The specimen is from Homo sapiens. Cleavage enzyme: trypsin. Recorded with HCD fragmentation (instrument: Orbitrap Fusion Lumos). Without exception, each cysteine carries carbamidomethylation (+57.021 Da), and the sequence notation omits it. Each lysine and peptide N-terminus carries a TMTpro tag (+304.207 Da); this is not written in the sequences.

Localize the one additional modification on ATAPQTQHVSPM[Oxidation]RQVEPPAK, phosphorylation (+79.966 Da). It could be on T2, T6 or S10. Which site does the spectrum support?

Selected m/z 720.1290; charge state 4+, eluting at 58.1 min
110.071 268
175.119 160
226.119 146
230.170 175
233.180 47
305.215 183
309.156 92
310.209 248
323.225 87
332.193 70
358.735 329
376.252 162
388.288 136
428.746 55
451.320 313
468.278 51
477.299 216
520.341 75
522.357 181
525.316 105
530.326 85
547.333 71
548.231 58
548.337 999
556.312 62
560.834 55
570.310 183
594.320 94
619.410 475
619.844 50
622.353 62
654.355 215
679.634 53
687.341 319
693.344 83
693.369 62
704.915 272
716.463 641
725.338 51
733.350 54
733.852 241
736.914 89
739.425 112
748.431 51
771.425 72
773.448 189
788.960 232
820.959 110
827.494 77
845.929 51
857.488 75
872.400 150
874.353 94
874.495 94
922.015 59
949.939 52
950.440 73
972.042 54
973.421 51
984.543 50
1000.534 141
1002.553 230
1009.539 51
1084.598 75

Localized to S10: ATAPQTQHVS[Phospho]PM[Oxidation]RQVEPPAK. For b8^2 at 570.310, b6 at 874.495 and b7 at 1002.553, S10 gives a match and placement on T6 gives none. Evidence: b2 at 477.299, b3 at 548.337 and b7 at 1002.553. Fits S10. Does not fit T2.

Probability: 99%
Annotated peaks:
- 451.320: y1
- 522.357: y2
- 619.410: y3
- 310.209: y3^2
- 716.463: y4
- 358.735: y4^2
- 736.914: y10^2
- 376.252: b1
- 477.299: b2
- 548.337: b3
- 773.448: b5
- 874.495: b6
- 1002.553: b7
- 570.310: b8^2
- 619.844: b9^2
- 827.494: y5-H2O
- 704.915: y10-CH4SO^2
- 771.425: y11-H3PO4^2
- 820.959: y12-H3PO4^2
- 530.326: b3-H2O
- 984.543: b7-H2O
- 654.355: b10-H3PO4^2
- 520.341: a3
- 226.119: internal-PQ
- 110.071: imm. H
- 305.215: cleaved tag